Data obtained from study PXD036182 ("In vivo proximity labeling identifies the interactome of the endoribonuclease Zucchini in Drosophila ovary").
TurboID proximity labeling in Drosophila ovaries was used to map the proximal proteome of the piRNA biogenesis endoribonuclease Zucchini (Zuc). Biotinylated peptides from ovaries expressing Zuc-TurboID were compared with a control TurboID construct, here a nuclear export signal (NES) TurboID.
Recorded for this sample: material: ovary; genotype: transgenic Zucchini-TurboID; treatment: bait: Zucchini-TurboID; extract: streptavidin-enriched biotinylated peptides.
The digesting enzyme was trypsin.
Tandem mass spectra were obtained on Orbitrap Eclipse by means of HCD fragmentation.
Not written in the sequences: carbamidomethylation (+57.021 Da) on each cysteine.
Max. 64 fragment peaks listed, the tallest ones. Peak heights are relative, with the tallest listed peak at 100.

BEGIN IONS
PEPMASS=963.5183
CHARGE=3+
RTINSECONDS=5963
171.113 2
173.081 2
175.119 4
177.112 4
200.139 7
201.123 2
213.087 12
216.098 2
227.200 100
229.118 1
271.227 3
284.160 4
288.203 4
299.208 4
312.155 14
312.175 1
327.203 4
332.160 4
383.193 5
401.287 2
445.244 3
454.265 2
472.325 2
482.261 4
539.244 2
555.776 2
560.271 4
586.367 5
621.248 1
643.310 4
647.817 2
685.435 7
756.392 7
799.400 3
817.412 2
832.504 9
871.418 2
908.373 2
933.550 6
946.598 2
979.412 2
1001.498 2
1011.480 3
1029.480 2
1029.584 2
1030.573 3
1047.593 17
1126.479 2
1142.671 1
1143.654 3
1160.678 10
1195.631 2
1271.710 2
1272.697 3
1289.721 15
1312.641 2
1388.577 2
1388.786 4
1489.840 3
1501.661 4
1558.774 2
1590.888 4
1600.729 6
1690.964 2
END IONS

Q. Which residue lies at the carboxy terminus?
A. The residue is arginine (R).

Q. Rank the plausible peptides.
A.
1) AVPDVPYAIDGTVTTVELNTFVNALLR, 0.99

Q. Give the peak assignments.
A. y9 = 1047.593, y11 = 1289.721, VPD internal = 312.155, y10 = 1160.678, y7 = 832.504, y6 = 685.435, y8 = 933.550, y5 = 586.367, b4 = 383.193, b5 = 482.261, y14 = 1590.888, PYA internal = 332.160, y12 = 1388.786, PDVPYA internal = 643.310, y1 = 175.119, PYAID internal = 560.271, y2 = 288.203, y11-17 = 1272.697, y10-17 = 1143.654, y9-17 = 1030.573, PYAI internal = 445.244, y13 = 1489.840, y3 = 401.287, y9-18 = 1029.584, b2 = 171.113, y4 = 472.325, a5 = 454.265, y11-18 = 1271.710, y22-17^2 = 1195.631, y10-18 = 1142.671